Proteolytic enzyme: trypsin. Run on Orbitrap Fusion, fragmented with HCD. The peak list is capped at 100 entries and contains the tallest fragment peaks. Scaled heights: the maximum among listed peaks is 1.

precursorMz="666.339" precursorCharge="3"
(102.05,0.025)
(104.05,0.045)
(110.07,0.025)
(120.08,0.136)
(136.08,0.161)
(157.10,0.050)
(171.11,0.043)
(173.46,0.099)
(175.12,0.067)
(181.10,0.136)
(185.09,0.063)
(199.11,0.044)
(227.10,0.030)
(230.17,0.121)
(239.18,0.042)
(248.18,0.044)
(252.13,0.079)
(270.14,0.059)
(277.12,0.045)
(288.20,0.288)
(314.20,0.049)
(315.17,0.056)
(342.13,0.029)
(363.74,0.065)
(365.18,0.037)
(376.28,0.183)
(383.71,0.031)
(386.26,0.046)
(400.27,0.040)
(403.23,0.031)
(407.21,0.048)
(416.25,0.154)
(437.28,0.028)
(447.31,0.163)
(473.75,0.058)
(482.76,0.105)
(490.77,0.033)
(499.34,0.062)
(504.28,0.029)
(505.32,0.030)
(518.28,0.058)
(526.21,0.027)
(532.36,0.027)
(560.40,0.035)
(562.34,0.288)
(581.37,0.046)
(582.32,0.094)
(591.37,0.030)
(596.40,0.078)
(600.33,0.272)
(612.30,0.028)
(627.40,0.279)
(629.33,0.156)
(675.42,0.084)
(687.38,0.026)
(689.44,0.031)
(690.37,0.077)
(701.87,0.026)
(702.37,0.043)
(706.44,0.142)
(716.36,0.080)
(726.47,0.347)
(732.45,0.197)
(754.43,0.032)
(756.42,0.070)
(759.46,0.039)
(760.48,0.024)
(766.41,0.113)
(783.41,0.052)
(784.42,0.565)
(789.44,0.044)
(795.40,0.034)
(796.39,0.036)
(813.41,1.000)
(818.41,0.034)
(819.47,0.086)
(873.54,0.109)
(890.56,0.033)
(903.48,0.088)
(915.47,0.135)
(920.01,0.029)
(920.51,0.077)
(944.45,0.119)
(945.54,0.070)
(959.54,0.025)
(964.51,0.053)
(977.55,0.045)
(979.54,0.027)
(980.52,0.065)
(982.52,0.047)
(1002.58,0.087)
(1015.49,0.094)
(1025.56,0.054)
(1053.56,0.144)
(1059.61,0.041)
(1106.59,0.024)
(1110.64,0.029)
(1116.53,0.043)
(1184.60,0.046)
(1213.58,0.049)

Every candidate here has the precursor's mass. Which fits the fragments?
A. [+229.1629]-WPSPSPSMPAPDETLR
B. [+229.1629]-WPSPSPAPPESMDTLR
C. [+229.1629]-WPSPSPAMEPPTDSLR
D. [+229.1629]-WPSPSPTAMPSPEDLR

Final answer: D, [+229.1629]-WPSPSPTAMPSPEDLR. Totals of matched b and y ions: 7 for A, 8 for B, 7 for C and 18 for D.

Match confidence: very strong, 99%
Fragment ions:
m/z 102.05: immonium E
m/z 104.05: immonium M
m/z 157.10: internal-PS-CO
m/z 171.11: internal-PT-CO
m/z 175.12: y1
m/z 181.10: internal-PT-H2O
m/z 185.09: internal-PS
m/z 199.11: internal-PT
m/z 227.10: internal-PE
m/z 230.17: tag ion
m/z 252.13: internal-PTA-H2O
m/z 270.14: internal-PTA
m/z 288.20: y2
m/z 315.17: y5++
m/z 342.13: internal-PED
m/z 403.23: y3
m/z 407.21: y7++
m/z 416.25: b1
m/z 526.21: internal-PSPED
m/z 582.32: b3-H2O
m/z 600.33: b3
m/z 612.30: y5-NH3
m/z 629.33: y5
m/z 716.36: y6
m/z 756.42: a5
m/z 766.41: b5-H2O
m/z 784.42: b5
m/z 795.40: y7-H2O
m/z 796.39: y7-NH3
m/z 813.41: y7
m/z 944.45: y8
m/z 964.51: b7-H2O
m/z 982.52: b7
m/z 1015.49: y9
m/z 1025.56: a8
m/z 1053.56: b8
m/z 1116.53: y10
m/z 1184.60: b9
m/z 1213.58: y11